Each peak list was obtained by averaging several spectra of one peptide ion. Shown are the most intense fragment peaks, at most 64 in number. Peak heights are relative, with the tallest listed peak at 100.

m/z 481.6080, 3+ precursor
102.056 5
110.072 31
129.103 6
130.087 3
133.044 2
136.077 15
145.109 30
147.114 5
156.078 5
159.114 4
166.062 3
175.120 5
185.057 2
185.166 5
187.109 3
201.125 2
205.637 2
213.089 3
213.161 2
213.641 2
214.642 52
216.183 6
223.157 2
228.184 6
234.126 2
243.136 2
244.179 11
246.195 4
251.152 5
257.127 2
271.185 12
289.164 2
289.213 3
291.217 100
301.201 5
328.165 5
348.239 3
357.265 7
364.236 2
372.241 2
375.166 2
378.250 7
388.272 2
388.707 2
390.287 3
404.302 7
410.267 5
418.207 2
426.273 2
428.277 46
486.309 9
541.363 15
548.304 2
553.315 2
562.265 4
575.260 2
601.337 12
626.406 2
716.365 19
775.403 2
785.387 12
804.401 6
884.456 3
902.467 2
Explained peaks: 102.056 -> immonium E; 110.072 -> immonium H; 145.109 -> cleaved tag; 159.114 -> internal-SV-CO; 185.166 -> internal-VL-CO; 187.109 -> internal-SV; 213.161 -> internal-VL; 214.642 -> y2++; 216.183 -> a1; 223.157 -> internal-LH-CO; 243.136 -> internal-LE; 244.179 -> b1; 251.152 -> internal-LH; 271.185 -> y3++; 291.217 -> y1; 357.265 -> b2; 364.236 -> y5++; 410.267 -> y2-H2O; 428.277 -> y2; 486.309 -> b3; 541.363 -> y3; 601.337 -> b4; 716.365 -> b5; 785.387 -> b6-H2O; 884.456 -> b7-H2O; 902.467 -> b7
Sequence: (itraq4)-VLEDDSVLHK(itraq4)
Conf.: 0.99
Lower-ranked matches: none in contention
Mods: an iTRAQ 4-plex tag on the N-terminus and an iTRAQ 4-plex tag on K10 | Formula: C58[13C]6H107N15[15N]2O20 | Explained intensity: 75% | Protein match: Probable prefoldin subunit 6 (PFD6, Q8I3Y6) | Location: 46-55 | Order not fixed by the main ion series: S6-V7

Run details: The material is from Plasmodium falciparum. Which fragmentation method? HCD.